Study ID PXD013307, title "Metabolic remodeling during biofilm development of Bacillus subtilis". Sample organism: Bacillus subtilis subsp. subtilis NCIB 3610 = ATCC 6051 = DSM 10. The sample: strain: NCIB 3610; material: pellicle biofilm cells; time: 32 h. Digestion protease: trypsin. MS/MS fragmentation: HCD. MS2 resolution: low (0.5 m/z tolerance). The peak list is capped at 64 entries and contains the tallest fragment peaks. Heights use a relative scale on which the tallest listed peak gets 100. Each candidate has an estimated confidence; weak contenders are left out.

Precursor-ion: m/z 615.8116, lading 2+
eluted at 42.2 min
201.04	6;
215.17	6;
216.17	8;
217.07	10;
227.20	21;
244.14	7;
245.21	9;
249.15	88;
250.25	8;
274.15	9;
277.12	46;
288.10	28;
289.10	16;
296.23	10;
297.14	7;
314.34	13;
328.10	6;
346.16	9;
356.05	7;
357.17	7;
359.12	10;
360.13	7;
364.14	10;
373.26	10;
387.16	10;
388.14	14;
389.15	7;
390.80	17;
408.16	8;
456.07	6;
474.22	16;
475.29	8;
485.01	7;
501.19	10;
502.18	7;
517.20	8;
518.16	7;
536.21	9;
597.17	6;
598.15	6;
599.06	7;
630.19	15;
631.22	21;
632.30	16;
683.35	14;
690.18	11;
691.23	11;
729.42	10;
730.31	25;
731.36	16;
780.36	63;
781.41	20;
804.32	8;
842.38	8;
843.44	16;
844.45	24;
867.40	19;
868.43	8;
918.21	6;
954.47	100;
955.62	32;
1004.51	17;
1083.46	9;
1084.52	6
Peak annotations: 274.15 is y_2 | 373.26 is y_3 | 536.21 is y_4 | 683.35 is y_5 | 780.36 is y_6 | 390.80 is y_6^2 | 867.40 is y_7 | 954.47 is y_8 | 1083.46 is y_9 | 277.12 is b_2 | 364.14 is b_3 | 346.16 is b_3-H2O | 249.15 is a_2 | 781.41 is y_6 iso1 | 868.43 is y_7 iso1 | 955.62 is y_8 iso1 | 1084.52 is y_9 iso1
Peptide: FESSPFYVVR
Certainty: high
Also possible: none found
PTMs: none
Elemental formula: C59H83N13O16
Explained intensity: 48%
Cleavages seen: 8 of 9
Source protein: Polyketide synthase PksN (pksN, O31782)
Location: 1474-1483
Protein's organism: Bacillus subtilis
Precursor neutral mass: 1229.609 Da
Stretches of unproven order: V9-R10